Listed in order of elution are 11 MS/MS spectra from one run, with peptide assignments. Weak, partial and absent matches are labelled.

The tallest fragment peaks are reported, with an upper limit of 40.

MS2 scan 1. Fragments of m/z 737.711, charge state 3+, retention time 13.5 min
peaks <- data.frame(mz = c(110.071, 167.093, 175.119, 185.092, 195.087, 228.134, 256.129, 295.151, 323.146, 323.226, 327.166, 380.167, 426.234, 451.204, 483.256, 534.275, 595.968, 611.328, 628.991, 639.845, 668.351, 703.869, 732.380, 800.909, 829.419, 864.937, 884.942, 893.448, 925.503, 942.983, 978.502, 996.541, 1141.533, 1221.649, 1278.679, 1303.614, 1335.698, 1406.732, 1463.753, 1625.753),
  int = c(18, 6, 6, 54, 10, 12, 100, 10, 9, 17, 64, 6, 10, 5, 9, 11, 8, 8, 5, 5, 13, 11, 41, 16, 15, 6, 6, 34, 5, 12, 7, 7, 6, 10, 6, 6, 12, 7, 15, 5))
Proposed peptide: no confident match
Precursor neutral mass: 2210.111 Da

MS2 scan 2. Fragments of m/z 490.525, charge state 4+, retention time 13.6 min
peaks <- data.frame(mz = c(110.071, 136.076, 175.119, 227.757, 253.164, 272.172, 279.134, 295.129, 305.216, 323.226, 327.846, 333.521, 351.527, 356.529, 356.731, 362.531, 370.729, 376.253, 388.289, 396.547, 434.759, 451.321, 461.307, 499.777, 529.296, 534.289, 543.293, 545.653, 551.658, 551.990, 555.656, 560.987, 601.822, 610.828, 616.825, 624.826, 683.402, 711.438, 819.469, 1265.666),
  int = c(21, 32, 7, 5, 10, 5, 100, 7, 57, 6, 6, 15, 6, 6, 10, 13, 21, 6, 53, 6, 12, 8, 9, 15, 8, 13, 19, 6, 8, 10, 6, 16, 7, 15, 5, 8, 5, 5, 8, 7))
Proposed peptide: unidentified
Precursor neutral mass: 1958.071 Da

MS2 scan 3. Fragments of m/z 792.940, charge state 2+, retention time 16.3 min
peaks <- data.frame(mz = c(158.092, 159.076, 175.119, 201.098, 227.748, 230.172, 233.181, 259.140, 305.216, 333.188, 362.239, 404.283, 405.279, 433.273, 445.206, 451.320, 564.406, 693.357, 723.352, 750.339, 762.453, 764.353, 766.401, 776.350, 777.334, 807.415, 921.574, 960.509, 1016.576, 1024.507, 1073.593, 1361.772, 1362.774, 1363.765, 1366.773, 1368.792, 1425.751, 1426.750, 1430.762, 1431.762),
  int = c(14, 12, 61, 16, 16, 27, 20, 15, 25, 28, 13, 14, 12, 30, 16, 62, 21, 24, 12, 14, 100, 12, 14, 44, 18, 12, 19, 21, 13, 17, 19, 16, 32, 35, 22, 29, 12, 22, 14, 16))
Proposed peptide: unknown
Precursor neutral mass: 1583.865 Da

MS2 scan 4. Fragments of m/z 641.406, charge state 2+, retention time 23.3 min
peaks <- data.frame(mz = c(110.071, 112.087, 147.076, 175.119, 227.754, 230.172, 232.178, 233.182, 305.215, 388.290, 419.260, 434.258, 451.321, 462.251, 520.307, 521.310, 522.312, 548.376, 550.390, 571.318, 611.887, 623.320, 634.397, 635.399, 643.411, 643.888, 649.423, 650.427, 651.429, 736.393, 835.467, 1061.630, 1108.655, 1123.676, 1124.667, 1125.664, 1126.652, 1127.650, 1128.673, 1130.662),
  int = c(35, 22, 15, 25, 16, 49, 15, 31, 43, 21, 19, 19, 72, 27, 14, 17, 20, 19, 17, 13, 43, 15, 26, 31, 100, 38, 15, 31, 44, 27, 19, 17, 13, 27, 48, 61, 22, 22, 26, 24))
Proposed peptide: [TMTpro]-LGSATPK[TMTpro] (confidence 35%)
Precursor neutral mass: 1280.797 Da
Interpreted peaks:
m/z 451.321: y1 +K[TMTpro]
m/z 548.376: y2 +P
m/z 649.423: y3 +T
m/z 305.215: whole tag

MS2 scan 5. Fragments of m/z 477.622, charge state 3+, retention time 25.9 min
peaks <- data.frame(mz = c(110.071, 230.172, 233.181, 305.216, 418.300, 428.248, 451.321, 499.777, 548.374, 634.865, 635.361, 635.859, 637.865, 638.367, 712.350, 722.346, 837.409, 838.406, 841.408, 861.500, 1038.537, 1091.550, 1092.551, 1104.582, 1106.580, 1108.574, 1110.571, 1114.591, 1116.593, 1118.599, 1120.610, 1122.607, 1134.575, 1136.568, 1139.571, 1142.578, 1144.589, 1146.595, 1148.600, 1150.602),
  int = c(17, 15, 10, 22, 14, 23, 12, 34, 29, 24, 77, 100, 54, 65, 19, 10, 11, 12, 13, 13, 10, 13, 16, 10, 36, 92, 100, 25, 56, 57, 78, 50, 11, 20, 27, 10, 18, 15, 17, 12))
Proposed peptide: unidentified
Precursor neutral mass: 1429.844 Da

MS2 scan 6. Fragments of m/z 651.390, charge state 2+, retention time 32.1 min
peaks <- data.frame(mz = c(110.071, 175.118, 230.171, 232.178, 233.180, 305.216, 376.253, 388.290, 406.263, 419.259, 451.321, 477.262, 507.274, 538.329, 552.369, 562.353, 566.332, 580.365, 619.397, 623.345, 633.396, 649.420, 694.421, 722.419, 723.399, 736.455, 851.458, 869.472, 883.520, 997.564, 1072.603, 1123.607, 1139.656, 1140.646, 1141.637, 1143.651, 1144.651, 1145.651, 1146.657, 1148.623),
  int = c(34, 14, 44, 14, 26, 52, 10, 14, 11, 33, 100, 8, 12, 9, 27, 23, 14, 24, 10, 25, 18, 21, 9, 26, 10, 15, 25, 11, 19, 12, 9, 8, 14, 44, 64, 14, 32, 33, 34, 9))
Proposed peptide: no confident match
Precursor neutral mass: 1300.765 Da

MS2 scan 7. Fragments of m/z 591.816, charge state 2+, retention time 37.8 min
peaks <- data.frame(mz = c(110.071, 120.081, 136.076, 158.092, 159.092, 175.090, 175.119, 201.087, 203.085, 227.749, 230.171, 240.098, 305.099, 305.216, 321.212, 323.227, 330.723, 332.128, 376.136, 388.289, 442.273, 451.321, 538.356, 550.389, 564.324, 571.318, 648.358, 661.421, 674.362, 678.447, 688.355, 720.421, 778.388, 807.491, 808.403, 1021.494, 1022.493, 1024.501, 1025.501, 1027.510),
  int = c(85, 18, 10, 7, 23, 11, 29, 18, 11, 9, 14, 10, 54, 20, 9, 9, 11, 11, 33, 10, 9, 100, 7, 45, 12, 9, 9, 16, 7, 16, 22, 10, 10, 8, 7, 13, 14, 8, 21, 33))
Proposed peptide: [Acetyl]-MMAEQVK[TMTpro] (confidence 75%)
Precursor neutral mass: 1181.617 Da
Interpreted peaks:
m/z 451.321: y1 +K[TMTpro]
m/z 550.389: y2 +V
m/z 678.447: y3 +Q
m/z 807.491: y4 +E
m/z 305.099: b2 +[Acetyl]-MM
m/z 376.136: b3 +A
m/z 661.421: y3-NH3
m/z 332.128: int MAE
m/z 305.216: whole tag

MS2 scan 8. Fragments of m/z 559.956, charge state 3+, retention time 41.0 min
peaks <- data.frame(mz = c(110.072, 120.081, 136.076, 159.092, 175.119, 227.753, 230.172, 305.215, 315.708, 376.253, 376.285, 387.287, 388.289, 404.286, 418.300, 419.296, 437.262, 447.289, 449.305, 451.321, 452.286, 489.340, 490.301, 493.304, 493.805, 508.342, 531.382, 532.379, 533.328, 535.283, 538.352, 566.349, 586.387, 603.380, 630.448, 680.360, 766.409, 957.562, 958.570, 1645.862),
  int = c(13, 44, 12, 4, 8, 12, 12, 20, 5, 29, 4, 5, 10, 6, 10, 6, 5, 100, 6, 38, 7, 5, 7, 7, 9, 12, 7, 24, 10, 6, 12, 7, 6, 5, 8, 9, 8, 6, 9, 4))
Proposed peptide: not identified
Precursor neutral mass: 1676.846 Da

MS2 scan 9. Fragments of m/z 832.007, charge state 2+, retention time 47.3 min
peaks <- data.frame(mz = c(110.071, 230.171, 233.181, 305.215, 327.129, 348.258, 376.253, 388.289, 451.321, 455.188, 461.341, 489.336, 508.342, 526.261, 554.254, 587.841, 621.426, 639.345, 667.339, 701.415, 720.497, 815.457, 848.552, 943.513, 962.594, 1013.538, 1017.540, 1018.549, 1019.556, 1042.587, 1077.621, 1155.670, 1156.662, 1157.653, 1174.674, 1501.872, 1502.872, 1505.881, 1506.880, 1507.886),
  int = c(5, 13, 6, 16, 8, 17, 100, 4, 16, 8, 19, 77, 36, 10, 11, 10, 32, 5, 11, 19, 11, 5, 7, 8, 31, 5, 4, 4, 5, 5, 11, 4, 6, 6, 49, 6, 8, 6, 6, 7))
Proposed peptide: unknown
Precursor neutral mass: 1661.999 Da

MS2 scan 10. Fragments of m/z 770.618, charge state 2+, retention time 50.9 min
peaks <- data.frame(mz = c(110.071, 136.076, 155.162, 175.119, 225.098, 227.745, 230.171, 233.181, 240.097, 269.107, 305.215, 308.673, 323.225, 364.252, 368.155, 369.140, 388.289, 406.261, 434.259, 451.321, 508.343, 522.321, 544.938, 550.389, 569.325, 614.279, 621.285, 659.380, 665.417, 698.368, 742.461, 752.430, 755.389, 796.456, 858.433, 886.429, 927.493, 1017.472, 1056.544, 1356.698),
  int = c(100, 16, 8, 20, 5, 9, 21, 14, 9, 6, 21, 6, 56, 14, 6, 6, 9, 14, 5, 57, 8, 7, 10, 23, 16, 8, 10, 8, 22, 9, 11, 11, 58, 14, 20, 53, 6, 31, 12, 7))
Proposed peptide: no confident match
Precursor neutral mass: 1539.221 Da

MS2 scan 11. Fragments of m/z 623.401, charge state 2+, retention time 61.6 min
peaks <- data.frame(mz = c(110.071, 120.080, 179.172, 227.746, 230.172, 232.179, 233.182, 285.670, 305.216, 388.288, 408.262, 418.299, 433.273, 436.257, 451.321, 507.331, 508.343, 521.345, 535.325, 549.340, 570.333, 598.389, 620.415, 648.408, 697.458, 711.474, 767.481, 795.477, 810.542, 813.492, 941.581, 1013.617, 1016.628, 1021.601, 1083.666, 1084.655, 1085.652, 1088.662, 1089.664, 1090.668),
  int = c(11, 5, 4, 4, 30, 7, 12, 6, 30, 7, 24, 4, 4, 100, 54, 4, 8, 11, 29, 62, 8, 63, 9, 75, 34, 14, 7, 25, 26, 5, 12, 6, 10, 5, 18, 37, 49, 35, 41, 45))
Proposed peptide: not identified
Precursor neutral mass: 1244.787 Da

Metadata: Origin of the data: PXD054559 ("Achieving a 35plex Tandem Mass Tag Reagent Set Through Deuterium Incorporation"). Organism: Homo sapiens. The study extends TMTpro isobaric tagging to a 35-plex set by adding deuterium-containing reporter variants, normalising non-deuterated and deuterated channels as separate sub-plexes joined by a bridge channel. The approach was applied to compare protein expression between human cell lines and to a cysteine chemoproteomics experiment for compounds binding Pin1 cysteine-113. Conditions of this sample: material: cells. The protease here was trypsin. Acquired with HCD fragmentation.